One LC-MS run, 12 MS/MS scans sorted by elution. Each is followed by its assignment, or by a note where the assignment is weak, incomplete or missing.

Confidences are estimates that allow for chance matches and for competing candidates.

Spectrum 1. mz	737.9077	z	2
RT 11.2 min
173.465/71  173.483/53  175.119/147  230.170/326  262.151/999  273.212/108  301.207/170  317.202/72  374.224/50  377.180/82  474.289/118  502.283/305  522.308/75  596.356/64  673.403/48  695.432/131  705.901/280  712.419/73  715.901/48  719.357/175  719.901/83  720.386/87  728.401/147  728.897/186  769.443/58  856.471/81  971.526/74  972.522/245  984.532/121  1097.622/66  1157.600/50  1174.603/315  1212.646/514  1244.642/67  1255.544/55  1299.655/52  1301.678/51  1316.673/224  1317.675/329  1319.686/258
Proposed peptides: {"[+229.1629]-SGQPLGSQLN[+0.9840]SR as its M+1 isotope": 0.75, "[+229.1629]-SGQPLGSQLNSR as its M+2 isotope": 0.15}
A deamidated peptide is hard to tell from a heavier isotope of the unmodified one.
Observed mass: 1473.801 Da (M+1 peak)
Matched peaks for the leading candidate:
173.465/71(?)  173.483/53(?)  175.119/147(y1)  230.170/326(cleaved tag)  262.151/999(y2)  273.212/108(?)  301.207/170(?)  317.202/72(b1)  374.224/50(b2)  377.180/82(y3)  474.289/118(a3)  502.283/305(b3)  522.308/75(?)  596.356/64(?)  673.403/48(?)  695.432/131(?)  705.901/280(?)  712.419/73(b5)  715.901/48(?)  719.357/175(?)  719.901/83(?)  720.386/87(?)  728.401/147(precursor-H2O^2)  728.897/186(precursor-H2O^2+i)  769.443/58(b6)  856.471/81(b7)  971.526/74(?)  972.522/245(y9)  984.532/121(b8)  1097.622/66(b9)  1157.600/50(y11)  1174.603/315(?)  1212.646/514(b10)  1244.642/67(?)  1255.544/55(?)  1299.655/52(?)  1301.678/51(?)  1316.673/224(?)  1317.675/329(?)  1319.686/258(?)

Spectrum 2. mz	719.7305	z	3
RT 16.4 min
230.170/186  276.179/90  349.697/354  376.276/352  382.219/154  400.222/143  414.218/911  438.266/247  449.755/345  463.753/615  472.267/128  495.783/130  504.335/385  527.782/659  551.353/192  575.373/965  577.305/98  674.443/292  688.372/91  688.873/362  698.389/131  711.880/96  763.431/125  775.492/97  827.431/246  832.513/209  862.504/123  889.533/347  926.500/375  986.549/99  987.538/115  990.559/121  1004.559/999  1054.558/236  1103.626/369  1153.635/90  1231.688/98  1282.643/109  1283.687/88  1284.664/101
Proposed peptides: {"[+229.1629]-AHLM[+15.9949]EVQVN[+0.9840]GGTVAQK[+229.1629]": 0.99}
PTMs: a TMT 6/10/11-plex tag on the N-terminus, oxidation on M4, deamidation on N9 and a TMT 6/10/11-plex tag on K16
Formula: C87[13C]8H159N23[15N]2O29S
Observed mass: 2156.170 Da
Matched peaks:
230.170/186(cleaved tag)  276.179/90(b3^2)  349.697/354(b4^2)  376.276/352(y1)  382.219/154(?)  400.222/143(int(TVAQ))  414.218/911(b5^2)  438.266/247(b2)  449.755/345(?)  463.753/615(b6^2)  472.267/128(?)  495.783/130(?)  504.335/385(y2)  527.782/659(b7^2)  551.353/192(b3)  575.373/965(y3)  577.305/98(?)  674.443/292(y4)  688.372/91(?)  688.873/362(?)  698.389/131(b4)  711.880/96(?)  763.431/125(b5-CH4SO)  775.492/97(y5)  827.431/246(b5)  832.513/209(y6)  862.504/123(b6-CH4SO)  889.533/347(y7)  926.500/375(b6)  986.549/99(y8-H2O)  987.538/115(y8-NH3)  990.559/121(b7-CH4SO)  1004.559/999(y8)  1054.558/236(b7)  1103.626/369(y9)  1153.635/90(b8)  1231.688/98(y10)  1282.643/109(?)  1283.687/88(?)  1284.664/101(?)

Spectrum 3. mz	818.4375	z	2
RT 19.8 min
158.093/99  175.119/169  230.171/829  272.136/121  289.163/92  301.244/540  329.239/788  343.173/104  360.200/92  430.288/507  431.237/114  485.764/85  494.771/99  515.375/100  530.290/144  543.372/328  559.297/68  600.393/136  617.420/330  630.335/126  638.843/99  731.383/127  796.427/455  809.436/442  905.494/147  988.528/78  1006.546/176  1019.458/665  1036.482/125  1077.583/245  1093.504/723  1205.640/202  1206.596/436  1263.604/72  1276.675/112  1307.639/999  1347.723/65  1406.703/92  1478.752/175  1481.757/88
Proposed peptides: {"[+229.1629]-VTLGW[+31.9898]STAQAAGGR": 0.90}
PTMs: a TMT 6/10/11-plex tag on the N-terminus and dioxidation on W5
Formula: C67[13C]4H115N20[15N]O23
Observed mass: 1634.860 Da
Matched peaks:
158.093/99(y1-NH3)  175.119/169(y1)  230.171/829(cleaved tag)  272.136/121(y3-NH3)  289.163/92(y3)  301.244/540(a1)  329.239/788(b1)  343.173/104(y4-NH3)  360.200/92(y4)  430.288/507(b2)  431.237/114(y5)  485.764/85(?)  494.771/99(?)  515.375/100(a3)  530.290/144(?)  543.372/328(b3)  559.297/68(y6)  600.393/136(b4)  617.420/330(?)  630.335/126(y7)  638.843/99(?)  731.383/127(y8)  796.427/455(?)  809.436/442(precursor-H2O^2)  905.494/147(b6)  988.528/78(b7-H2O)  1006.546/176(b7)  1019.458/665(y10-NH3)  1036.482/125(y10)  1077.583/245(b8)  1093.504/723(y11)  1205.640/202(b9)  1206.596/436(y12)  1263.604/72(?)  1276.675/112(b10)  1307.639/999(y13)  1347.723/65(b11)  1406.703/92(?)  1478.752/175(?)  1481.757/88(?)

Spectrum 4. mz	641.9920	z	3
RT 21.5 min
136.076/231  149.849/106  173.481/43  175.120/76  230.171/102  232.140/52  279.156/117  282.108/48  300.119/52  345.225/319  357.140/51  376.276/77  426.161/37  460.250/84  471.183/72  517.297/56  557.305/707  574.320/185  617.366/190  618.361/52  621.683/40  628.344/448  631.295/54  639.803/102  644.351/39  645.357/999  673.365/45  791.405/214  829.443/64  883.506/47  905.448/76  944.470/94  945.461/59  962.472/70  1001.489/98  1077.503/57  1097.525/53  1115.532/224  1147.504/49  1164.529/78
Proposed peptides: {"[+229.1629]-WTGSPSN[+0.9840]GNYAPDLGR as its M+2 isotope": 0.80, "[+229.1629]-WTGSPSNGNYAPDLGR as its M+3 isotope": 0.10}
A deamidated peptide is hard to tell from a heavier isotope of the unmodified one.
Observed mass: 1922.954 Da (M+2 peak)
Matched peaks for the leading candidate:
136.076/231(immonium Y)  149.849/106(?)  173.481/43(?)  175.120/76(y1)  230.171/102(cleaved tag)  232.140/52(y2)  279.156/117(y5^2)  282.108/48(int(PSN[+0.9840]-H2O))  300.119/52(int(PSN[+0.9840]))  345.225/319(y3)  357.140/51(int(PSN[+0.9840]G))  376.276/77(?)  426.161/37(?)  460.250/84(y4)  471.183/72(int(PSN[+0.9840]GN))  517.297/56(b2)  557.305/707(y5)  574.320/185(b3)  617.366/190(?)  618.361/52(?)  621.683/40(?)  628.344/448(y6)  631.295/54(y12^2)  639.803/102(?)  644.351/39(?)  645.357/999(?)  673.365/45(?)  791.405/214(y7)  829.443/64(?)  883.506/47(?)  905.448/76(y8)  944.470/94(?)  945.461/59(?)  962.472/70(y9)  1001.489/98(?)  1077.503/57(y10)  1097.525/53(?)  1115.532/224(?)  1147.504/49(y11-NH3)  1164.529/78(y11)

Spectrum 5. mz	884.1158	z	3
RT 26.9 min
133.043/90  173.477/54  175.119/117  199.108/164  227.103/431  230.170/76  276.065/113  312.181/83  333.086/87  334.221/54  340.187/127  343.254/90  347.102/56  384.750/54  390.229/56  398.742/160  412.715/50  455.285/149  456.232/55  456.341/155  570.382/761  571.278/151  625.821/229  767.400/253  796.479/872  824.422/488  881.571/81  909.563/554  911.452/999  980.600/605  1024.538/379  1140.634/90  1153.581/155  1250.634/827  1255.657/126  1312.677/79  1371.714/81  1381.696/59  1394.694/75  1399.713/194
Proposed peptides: {"[+229.1629]-LLNPELAC[+57.0215]DGSPEISGPVC[+57.0215]VHR as its M+1 isotope": 0.99}
PTMs: a TMT 6/10/11-plex tag on the N-terminus, carbamidomethylation on C8 and carbamidomethylation on C19
Formula: C110[13C]4H186N31[15N]O36S2
Observed mass: 2649.326 Da (M+1 peak)
Matched peaks:
133.043/90(immonium C(cam))  173.477/54(?)  175.119/117(y1)  199.108/164(int(PE-CO))  227.103/431(int(PE))  230.170/76(cleaved tag)  276.065/113(int(C[+57.0215]D))  312.181/83(y2)  333.086/87(int(C[+57.0215]DG))  334.221/54(?)  340.187/127(int(PEL))  343.254/90(b1)  347.102/56(int(AC[+57.0215]D))  384.750/54(?)  390.229/56(?)  398.742/160(?)  412.715/50(y7^2)  455.285/149(?)  456.232/55(y8^2)  456.341/155(b2)  570.382/761(b3)  571.278/151(y4)  625.821/229(y11^2)  767.400/253(y6)  796.479/872(b5)  824.422/488(y7)  881.571/81(a6)  909.563/554(b6)  911.452/999(y8)  980.600/605(b7)  1024.538/379(y9)  1140.634/90(b8)  1153.581/155(y10)  1250.634/827(y11)  1255.657/126(b9)  1312.677/79(b10)  1371.714/81(a11)  1381.696/59(b11-H2O)  1394.694/75(y13)  1399.713/194(b11)

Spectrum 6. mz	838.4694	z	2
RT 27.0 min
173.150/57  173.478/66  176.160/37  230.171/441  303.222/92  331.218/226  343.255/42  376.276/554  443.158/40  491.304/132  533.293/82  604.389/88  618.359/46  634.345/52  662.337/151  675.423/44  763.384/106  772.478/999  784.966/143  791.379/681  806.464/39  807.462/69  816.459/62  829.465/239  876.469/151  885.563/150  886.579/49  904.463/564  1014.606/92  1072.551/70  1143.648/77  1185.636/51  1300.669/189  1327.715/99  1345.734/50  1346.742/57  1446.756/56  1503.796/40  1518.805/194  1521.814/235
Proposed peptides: {"[+229.1629]-TW[+15.9949]EEIPALDK[+229.1629]": 0.90}
PTMs: a TMT 6/10/11-plex tag on the N-terminus, oxidation on W2 and a TMT 6/10/11-plex tag on K10
Formula: C71[13C]8H124N14[15N]2O23
Observed mass: 1674.924 Da
Matched peaks:
173.150/57(?)  173.478/66(?)  176.160/37(?)  230.171/441(cleaved tag)  303.222/92(a1)  331.218/226(b1)  343.255/42(?)  376.276/554(y1)  443.158/40(?)  491.304/132(y2)  533.293/82(b2)  604.389/88(y3)  618.359/46(?)  634.345/52(a3)  662.337/151(b3)  675.423/44(y4)  763.384/106(a4)  772.478/999(y5)  784.966/143(?)  791.379/681(b4)  806.464/39(?)  807.462/69(?)  816.459/62(?)  829.465/239(precursor-H2O^2)  876.469/151(a5)  885.563/150(y6)  886.579/49(?)  904.463/564(b5)  1014.606/92(y7)  1072.551/70(b7)  1143.648/77(y8)  1185.636/51(b8)  1300.669/189(b9)  1327.715/99(y9-H2O)  1345.734/50(y9)  1346.742/57(y9+i)  1446.756/56(?)  1503.796/40(?)  1518.805/194(?)  1521.814/235(?)

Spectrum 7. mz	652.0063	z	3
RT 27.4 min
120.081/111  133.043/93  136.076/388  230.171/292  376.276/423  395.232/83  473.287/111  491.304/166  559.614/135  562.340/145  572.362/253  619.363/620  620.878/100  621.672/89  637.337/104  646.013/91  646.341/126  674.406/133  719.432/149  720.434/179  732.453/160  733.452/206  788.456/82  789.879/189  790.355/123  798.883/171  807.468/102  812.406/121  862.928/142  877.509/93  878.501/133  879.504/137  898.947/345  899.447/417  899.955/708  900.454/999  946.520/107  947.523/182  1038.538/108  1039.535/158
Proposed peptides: not identified
Observed mass: 1952.997 Da

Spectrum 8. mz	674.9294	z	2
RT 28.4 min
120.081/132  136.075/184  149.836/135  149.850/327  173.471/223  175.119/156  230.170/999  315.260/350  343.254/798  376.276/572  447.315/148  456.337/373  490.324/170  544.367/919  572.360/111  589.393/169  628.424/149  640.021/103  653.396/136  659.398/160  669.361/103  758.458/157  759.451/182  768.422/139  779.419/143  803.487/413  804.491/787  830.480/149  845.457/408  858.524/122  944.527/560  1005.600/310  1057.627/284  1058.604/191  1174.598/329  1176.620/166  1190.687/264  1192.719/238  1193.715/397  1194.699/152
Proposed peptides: {"[+229.1629]-IFVVDPAK[+229.1629] as its M+2 isotope": 0.99}
PTMs: a TMT 6/10/11-plex tag on the N-terminus and a TMT 6/10/11-plex tag on K8
Formula: C59[13C]8H109N11[15N]2O15
Observed mass: 1347.844 Da (M+2 peak)
Matched peaks:
120.081/132(immonium F)  136.075/184(?)  149.836/135(?)  149.850/327(?)  173.471/223(?)  175.119/156(?)  230.170/999(cleaved tag)  315.260/350(a1)  343.254/798(b1)  376.276/572(y1)  447.315/148(y2)  456.337/373(?)  490.324/170(b2)  544.367/919(y3)  572.360/111(?)  589.393/169(b3)  628.424/149(?)  640.021/103(?)  653.396/136(?)  659.398/160(y4)  669.361/103(?)  758.458/157(y5)  759.451/182(?)  768.422/139(?)  779.419/143(?)  803.487/413(b5)  804.491/787(b5+i)  830.480/149(?)  845.457/408(?)  858.524/122(?)  944.527/560(?)  1005.600/310(?)  1057.627/284(?)  1058.604/191(?)  1174.598/329(?)  1176.620/166(?)  1190.687/264(?)  1192.719/238(?)  1193.715/397(?)  1194.699/152(?)

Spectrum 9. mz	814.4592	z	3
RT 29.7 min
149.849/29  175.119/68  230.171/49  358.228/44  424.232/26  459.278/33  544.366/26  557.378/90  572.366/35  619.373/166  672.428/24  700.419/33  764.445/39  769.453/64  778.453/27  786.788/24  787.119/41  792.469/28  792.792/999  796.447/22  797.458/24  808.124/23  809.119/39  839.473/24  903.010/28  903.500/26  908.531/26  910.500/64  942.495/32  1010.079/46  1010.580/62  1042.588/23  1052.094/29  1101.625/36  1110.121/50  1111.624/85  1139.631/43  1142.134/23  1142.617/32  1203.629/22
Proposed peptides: {"[+229.1629]-QTIQM[+15.9949]AVADAAAVRPDAVIVR as its M+1 isotope": 0.90}
PTMs: a TMT 6/10/11-plex tag on the N-terminus and oxidation on M5
Formula: C102[13C]4H183N30[15N]O32S
Observed mass: 2440.356 Da (M+1 peak)
Matched peaks:
149.849/29(?)  175.119/68(y1)  230.171/49(cleaved tag)  358.228/44(b1)  424.232/26(?)  459.278/33(b2)  544.366/26(a3)  557.378/90(y5)  572.366/35(b3)  619.373/166(y12^2)  672.428/24(a4)  700.419/33(b4)  764.445/39(?)  769.453/64(y7)  778.453/27(?)  786.788/24(?)  787.119/41(?)  792.469/28(?)  792.792/999(precursor-CH4SO^3)  796.447/22(?)  797.458/24(y16^2)  808.124/23(precursor-H2O^3)  809.119/39(?)  839.473/24(?)  903.010/28(?)  903.500/26(?)  908.531/26(y8-NH3)  910.500/64(?)  942.495/32(b16^2)  1010.079/46(?)  1010.580/62(?)  1042.588/23(?)  1052.094/29(?)  1101.625/36(?)  1110.121/50(?)  1111.624/85(?)  1139.631/43(b9-CH4SO)  1142.134/23(?)  1142.617/32(?)  1203.629/22(b9)

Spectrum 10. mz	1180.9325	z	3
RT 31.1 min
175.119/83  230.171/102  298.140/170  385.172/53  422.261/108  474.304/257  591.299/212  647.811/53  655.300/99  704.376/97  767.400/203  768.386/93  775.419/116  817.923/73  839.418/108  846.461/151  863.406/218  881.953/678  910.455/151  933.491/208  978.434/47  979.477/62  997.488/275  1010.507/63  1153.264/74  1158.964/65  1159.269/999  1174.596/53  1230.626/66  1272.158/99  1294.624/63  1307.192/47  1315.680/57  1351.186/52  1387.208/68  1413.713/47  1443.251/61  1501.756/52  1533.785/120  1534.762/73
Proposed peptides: {"[+229.1629]-M[+15.9949]YDLAASPAEILAADGATPTK[+229.1629]DNC[+57.0215]DSVIR as its M+1 isotope": 0.99}
PTMs: a TMT 6/10/11-plex tag on the N-terminus, oxidation on M1, a TMT 6/10/11-plex tag on K21 and carbamidomethylation on C24
Formula: C145[13C]8H249N37[15N]2O52S2
Observed mass: 3539.776 Da (M+1 peak)
Matched peaks:
175.119/83(y1)  230.171/102(cleaved tag)  298.140/170(int(PAE))  385.172/53(int(SPAE))  422.261/108(?)  474.304/257(y4)  591.299/212(b3-CH4SO)  647.811/53(?)  655.300/99(b3)  704.376/97(?)  767.400/203(y11^2)  768.386/93(b4)  775.419/116(b5-CH4SO)  817.923/73(y12^2)  839.418/108(b5)  846.461/151(b6-CH4SO)  863.406/218(y7)  881.953/678(y14^2)  910.455/151(b6)  933.491/208(b7-CH4SO)  978.434/47(y8)  979.477/62(b7-H2O)  997.488/275(b7)  1010.507/63(y17^2)  1153.264/74(?)  1158.964/65(?)  1159.269/999(precursor-CH4SO^3)  1174.596/53(precursor-H2O^3)  1230.626/66(b10-CH4SO)  1272.158/99(y22^2)  1294.624/63(b10)  1307.192/47(?)  1315.680/57(y23^2)  1351.186/52(y24^2)  1387.208/68(b23-H2O^2)  1413.713/47(?)  1443.251/61(y26^2)  1501.756/52(?)  1533.785/120(y11)  1534.762/73(?)

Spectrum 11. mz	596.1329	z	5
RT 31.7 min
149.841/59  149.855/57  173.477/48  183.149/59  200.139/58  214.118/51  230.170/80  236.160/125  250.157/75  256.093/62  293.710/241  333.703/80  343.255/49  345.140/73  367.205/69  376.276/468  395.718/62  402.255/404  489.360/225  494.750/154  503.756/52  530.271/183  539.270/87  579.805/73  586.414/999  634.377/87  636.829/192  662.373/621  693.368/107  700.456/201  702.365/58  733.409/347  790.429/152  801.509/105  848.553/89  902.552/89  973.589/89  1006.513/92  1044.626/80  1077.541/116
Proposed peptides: {"[+229.1629]-ATPYAGTDAVNIAAANSLAATTNPLK[+229.1629] as its M+2 isotope": 0.98}
PTMs: a TMT 6/10/11-plex tag on the N-terminus and a TMT 6/10/11-plex tag on K26
Formula: C125[13C]8H218N32[15N]2O42
Observed mass: 2975.628 Da (M+2 peak)
Matched peaks:
149.841/59(?)  149.855/57(?)  173.477/48(?)  183.149/59(?)  200.139/58(?)  214.118/51(int(VN))  230.170/80(cleaved tag)  236.160/125(?)  250.157/75(?)  256.093/62(?)  293.710/241(y3^2)  333.703/80(?)  343.255/49(?)  345.140/73(int(AGTD))  367.205/69(?)  376.276/468(y1)  395.718/62(?)  402.255/404(b2)  489.360/225(y2)  494.750/154(?)  503.756/52(?)  530.271/183(?)  539.270/87(?)  579.805/73(?)  586.414/999(y3)  634.377/87(a4)  636.829/192(?)  662.373/621(b4)  693.368/107(?)  700.456/201(y4)  702.365/58(?)  733.409/347(b5)  790.429/152(b6)  801.509/105(y5)  848.553/89(?)  902.552/89(y6)  973.589/89(y7)  1006.513/92(b8)  1044.626/80(y8)  1077.541/116(b9)

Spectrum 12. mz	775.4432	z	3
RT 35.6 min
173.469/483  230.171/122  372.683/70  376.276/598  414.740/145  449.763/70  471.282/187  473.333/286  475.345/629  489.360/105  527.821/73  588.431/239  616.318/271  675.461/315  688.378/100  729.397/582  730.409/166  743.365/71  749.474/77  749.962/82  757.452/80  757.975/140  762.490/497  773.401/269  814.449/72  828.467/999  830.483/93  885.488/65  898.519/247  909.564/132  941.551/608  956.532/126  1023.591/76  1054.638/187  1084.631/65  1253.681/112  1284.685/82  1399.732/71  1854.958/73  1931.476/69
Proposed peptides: {"[+229.1629]-EAADIIILDDNFSSIVK[+229.1629] as its M+3 isotope": 0.99}
PTMs: a TMT 6/10/11-plex tag on the N-terminus and a TMT 6/10/11-plex tag on K17
Formula: C99[13C]8H175N21[15N]2O33
Observed mass: 2323.308 Da (M+3 peak)
Matched peaks:
173.469/483(?)  230.171/122(cleaved tag)  372.683/70(?)  376.276/598(y1)  414.740/145(?)  449.763/70(?)  471.282/187(?)  473.333/286(?)  475.345/629(y2)  489.360/105(?)  527.821/73(?)  588.431/239(y3)  616.318/271(b4)  675.461/315(y4)  688.378/100(?)  729.397/582(b5)  730.409/166(?)  743.365/71(?)  749.474/77(?)  749.962/82(?)  757.452/80(?)  757.975/140(?)  762.490/497(y5)  773.401/269(?)  814.449/72(?)  828.467/999(?)  830.483/93(?)  885.488/65(?)  898.519/247(?)  909.564/132(y6)  941.551/608(?)  956.532/126(?)  1023.591/76(y7)  1054.638/187(?)  1084.631/65(?)  1253.681/112(y9)  1284.685/82(?)  1399.732/71(?)  1854.958/73(?)  1931.476/69(?)

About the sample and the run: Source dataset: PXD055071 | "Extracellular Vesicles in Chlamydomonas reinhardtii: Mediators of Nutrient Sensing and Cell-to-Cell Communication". The sample analysed here came from Chlamydomonas reinhardtii. Sample details: material: extracellular vesicles from culture medium. The enzyme used for digestion was trypsin. Instrument used: Orbitrap Fusion. Fragmentation used: HCD.